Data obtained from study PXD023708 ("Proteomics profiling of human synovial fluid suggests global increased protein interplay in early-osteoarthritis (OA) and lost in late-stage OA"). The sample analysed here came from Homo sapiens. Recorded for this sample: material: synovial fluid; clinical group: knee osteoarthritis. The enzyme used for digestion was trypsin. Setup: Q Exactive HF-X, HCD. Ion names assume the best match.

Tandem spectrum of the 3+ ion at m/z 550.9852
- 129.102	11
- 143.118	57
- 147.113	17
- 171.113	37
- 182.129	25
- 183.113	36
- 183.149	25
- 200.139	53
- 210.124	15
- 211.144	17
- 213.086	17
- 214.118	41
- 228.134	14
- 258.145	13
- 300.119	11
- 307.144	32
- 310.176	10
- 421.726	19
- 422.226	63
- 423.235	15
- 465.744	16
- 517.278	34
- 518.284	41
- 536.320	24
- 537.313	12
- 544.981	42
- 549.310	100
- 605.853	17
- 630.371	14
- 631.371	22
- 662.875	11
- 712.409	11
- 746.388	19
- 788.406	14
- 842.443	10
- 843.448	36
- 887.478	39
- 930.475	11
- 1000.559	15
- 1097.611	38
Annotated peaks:
y1 147.113
y2 307.144
y6 788.406
y7 887.478
y8 1000.559
y9 1097.611
y9²⁺ 549.310
y10²⁺ 605.853
y11²⁺ 662.875
y12²⁺ 712.409
b2 228.134
y1-H2O 129.102
b2-H2O 210.124
b3-NH3 310.176
b4-H2O 423.235
b5-H2O 536.320
a2 200.139
p-H2O³⁺ 544.981
LP-CO internal 183.149
LP internal 211.144
VN internal 214.118
Proposed peptide: QVVNLPIVERPVC[Carbamidomethyl]K
How sure: low
Runners-up: QVVNLPLVERPVC[Carbamidomethyl]K - low
The I/L forms fit the peaks equally well.